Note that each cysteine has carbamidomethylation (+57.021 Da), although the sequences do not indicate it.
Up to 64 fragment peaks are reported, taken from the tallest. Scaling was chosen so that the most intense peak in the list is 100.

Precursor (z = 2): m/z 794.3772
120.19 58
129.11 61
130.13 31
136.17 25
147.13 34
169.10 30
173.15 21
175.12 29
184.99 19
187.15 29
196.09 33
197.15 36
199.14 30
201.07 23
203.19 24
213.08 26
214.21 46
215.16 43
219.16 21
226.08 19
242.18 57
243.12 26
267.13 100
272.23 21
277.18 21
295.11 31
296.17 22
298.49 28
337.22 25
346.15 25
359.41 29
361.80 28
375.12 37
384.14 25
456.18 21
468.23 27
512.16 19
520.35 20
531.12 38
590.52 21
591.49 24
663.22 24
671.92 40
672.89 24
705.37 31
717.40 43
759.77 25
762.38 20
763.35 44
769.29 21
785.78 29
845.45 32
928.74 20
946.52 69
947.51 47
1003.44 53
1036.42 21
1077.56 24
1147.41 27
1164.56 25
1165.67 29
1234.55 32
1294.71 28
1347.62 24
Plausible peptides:
1. FFESMTQTQIAER | 99%
PTMs: none | Elemental formula: C69H106N18O23S | Mass error: -0.0 ppm | Explained intensity: 24% | Cleavages seen: 8 of 12 | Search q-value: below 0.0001 | Organism: Mycolicibacterium smegmatis | Order not shown by the fragments: T8-I10, A11-E12
Fragment ions: 175.12 (y1) | 375.12 (y3) | 717.40 (y6) | 359.41 (y6++) | 845.45 (y7) | 946.52 (y8) | 1077.56 (y9) | 1164.56 (y10) | 295.11 (b2) | 277.18 (b2-H2O) | 267.13 (a2) | 947.51 (y8 isotope)

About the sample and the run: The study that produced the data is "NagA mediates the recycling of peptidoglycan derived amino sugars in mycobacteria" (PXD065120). The sample analysed here came from Mycolicibacterium smegmatis. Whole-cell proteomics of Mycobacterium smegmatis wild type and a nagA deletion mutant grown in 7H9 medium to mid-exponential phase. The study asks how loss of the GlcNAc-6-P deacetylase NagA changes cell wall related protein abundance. Sample conditions: material: whole cells; medium: Middlebrook 7H9; time: mid-exponential phase (OD600 0.8); genotype: nagA deletion mutant. The peptides come from proteins digested with trypsin. The measurements were made on Orbitrap Fusion. Fragments were measured at unit resolution, so match them within 0.5 m/z.